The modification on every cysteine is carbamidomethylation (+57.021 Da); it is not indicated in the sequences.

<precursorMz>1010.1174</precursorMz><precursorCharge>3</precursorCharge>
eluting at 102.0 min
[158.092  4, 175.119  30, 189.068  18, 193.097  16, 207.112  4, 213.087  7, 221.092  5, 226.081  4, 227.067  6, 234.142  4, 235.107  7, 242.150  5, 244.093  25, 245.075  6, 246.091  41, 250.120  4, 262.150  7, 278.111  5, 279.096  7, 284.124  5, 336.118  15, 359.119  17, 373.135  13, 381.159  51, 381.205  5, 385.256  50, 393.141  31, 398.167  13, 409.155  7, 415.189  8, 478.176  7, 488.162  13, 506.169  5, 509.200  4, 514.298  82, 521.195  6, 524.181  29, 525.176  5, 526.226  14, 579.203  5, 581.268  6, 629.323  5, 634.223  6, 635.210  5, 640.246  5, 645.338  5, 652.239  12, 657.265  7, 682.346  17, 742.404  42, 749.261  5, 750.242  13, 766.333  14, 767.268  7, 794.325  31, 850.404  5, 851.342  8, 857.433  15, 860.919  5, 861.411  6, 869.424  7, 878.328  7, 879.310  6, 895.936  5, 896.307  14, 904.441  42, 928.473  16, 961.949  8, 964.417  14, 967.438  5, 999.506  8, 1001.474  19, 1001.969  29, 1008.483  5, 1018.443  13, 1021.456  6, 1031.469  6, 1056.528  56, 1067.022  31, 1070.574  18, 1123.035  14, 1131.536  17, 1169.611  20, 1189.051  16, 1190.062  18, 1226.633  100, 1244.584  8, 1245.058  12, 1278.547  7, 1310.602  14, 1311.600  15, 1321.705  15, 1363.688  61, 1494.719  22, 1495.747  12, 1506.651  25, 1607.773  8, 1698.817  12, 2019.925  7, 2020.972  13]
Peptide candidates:
1) MGGYDQDEIPDANQMHGLGAADLDEPLR | almost certain
Modified residues: none
Molecular formula: C126H194N36O47S2
Precursor error: -1.1 ppm
Intensity explained: 75%
Backbone bonds with an ion: 23 of 27
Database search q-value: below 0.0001
Organism: Ruegeria pomeroyi
Observed mass: 3027.330 Da
Order taken from the database: M1-G2, A12-Q14, P26-L27
Ions assigned: y12 (1226.633) | y4 (514.298) | y13 (1363.688) | y10 (1056.528) | a4 (381.159) | y3 (385.256) | y17++ (904.441) | y6 (742.404) | b3 (246.091) | y20++ (1067.022) | internal-GGYD (393.141) | y1 (175.119) | y19-NH3++ (1001.969) | b5 (524.181) | internal-DQ (244.093) | y14 (1494.719) | y11 (1169.611) | y19-H2O++ (1001.474) | b2 (189.068) | y21++ (1131.536) | y13++ (682.346) | internal-DQD (359.119) | internal-GY-CO (193.097) | y8 (928.473) | y22++ (1189.051) | y7 (857.433) | internal-GYD (336.118) | b8 (896.307) | y24++ (1310.602) | y21-NH3++ (1123.035) | internal-PDANQ (526.226) | internal-QDE (373.135) | internal-DQDE (488.162) | internal-PDAN (398.167) | b7-NH3 (750.242) | b6 (652.239) | y23-NH3++ (1244.584) | y9 (999.506) | y18++ (961.949) | y19 (2019.925) | internal-PD (213.087) | internal-YD (279.096) | internal-PDANQM (657.265) | b7 (767.268) | b4 (409.155) | internal-DE (245.075) | b6-H2O (634.223) | internal-DE-H2O (227.067) | internal-PDA (284.124) | internal-GGY (278.111) | y17-NH3++ (895.936) | y5 (629.323) | internal-LGA (242.150) | b7-H2O (749.261) | internal-GY (221.092) | b6-NH3 (635.210) | b5-H2O (506.169) | y1-NH3 (158.092)

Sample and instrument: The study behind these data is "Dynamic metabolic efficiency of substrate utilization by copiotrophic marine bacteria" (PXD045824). The study's record names Alteromonas macleodii and Ruegeria pomeroyi DSS-3. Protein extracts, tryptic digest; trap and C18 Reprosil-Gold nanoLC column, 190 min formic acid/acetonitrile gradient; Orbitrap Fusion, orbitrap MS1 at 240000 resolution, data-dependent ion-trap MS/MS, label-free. Experimental condition: strain: DSS-3; material: cells; medium: acetate. The proteins underwent trypsin digestion. Source instrument: Orbitrap Fusion.